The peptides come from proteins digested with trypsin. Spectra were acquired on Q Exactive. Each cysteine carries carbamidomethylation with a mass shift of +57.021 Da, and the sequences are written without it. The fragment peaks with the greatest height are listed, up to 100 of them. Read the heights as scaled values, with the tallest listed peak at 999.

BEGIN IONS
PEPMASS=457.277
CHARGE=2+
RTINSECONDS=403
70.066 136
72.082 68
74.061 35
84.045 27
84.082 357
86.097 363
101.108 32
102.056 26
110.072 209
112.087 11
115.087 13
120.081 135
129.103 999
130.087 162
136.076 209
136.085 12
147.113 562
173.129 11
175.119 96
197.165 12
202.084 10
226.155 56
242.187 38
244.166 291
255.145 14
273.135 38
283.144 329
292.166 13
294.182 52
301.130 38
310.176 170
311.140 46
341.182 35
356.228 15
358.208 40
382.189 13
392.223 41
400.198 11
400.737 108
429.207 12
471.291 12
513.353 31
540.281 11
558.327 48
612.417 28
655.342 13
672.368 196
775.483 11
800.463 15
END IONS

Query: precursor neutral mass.
912.539 Da, the result of (m/z minus 1.00728) times 2.

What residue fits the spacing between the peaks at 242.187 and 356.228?
Gap: 114.041 | Match: asparagine (N) | Residue mass: 114.043

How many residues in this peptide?
Peptide length = 8 residues.

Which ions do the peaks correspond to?
147.113 = y1 +K | 244.166 = y2 +P | 358.208 = y3 +N | 471.291 = y4 +L | 558.327 = y5 +S | 672.368 = y6 +N | 800.463 = y7 +K | 400.737 = y7++ | 242.187 = b2 +IK | 356.228 = b3 +N | 129.103 = y1-H2O | 130.087 = y1-NH3 | 226.155 = y2-H2O | 341.182 = y3-NH3 | 655.342 = y6-NH3 | 392.223 = y7-NH3++ | 429.207 = internal-NSLN | 70.066 = immonium P | 84.082 = immonium K-NH3 | 86.097 = immonium L/I | 101.108 = immonium K

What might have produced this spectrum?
{"IKNSLNPK": "firm, 99%"}